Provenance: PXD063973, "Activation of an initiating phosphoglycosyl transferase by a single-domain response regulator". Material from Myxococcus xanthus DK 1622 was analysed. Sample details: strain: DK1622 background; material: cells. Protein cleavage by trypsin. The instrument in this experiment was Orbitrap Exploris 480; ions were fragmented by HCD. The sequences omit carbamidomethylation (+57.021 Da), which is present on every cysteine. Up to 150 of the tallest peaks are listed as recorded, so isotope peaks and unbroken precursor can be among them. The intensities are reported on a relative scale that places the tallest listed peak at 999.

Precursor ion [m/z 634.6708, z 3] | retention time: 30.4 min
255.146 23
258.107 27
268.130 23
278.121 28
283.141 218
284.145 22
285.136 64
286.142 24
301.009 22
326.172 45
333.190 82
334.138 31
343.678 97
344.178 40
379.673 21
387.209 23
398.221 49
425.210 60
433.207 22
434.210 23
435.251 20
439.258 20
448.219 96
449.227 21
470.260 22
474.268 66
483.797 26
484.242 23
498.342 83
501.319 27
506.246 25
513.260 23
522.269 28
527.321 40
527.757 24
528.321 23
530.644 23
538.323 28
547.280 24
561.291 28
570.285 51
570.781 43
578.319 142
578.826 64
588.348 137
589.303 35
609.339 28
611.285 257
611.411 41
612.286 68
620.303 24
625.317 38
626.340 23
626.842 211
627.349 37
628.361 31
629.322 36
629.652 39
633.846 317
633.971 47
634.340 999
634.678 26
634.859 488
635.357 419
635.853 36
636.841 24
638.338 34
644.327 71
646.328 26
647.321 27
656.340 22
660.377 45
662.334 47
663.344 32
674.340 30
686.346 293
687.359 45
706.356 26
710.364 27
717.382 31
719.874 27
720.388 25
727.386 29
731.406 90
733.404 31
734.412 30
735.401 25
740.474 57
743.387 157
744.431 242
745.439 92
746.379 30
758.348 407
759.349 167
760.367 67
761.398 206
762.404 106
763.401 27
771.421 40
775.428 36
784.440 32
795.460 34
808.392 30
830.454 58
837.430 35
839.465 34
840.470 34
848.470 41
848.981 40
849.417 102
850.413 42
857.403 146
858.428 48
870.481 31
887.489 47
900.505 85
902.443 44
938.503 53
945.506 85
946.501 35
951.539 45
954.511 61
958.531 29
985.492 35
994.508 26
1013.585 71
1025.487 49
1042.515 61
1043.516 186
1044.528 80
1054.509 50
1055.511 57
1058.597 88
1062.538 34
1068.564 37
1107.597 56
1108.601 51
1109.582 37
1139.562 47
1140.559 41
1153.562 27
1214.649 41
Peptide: VLSQVLEAGGVYPDDALR, 0.90
Molecular formula: C84H136N22O28
Mass error: +0.6 ppm
Intensity explained: 8%
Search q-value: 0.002
Source protein: Phosphatidate phosphatase APP1 catalytic domain-containing protein (MXAN_2544, Q1D9B0)
Order taken from the database: V1-V5, L6-A8, D15-R18
Ion assignments: 343.678: y(6)²⁺; 344.178: y(6)²⁺ 13C; 425.210: y(7)²⁺; 474.268: y(4); 527.321: b(5); 528.321: b(5) 13C; 589.303: y(5); 686.346: y(6); 849.417: y(7); 954.511: b(10); 1062.538: y(10)
Likely interfering peptide: FHLYTVPGQVFYDASR (3+), giving 285.136: b(2); 333.190: y(3); 398.221: b(3); 448.219: y(4); 611.285: y(5); 662.334: b(5); 758.348: y(6); 761.398: b(6)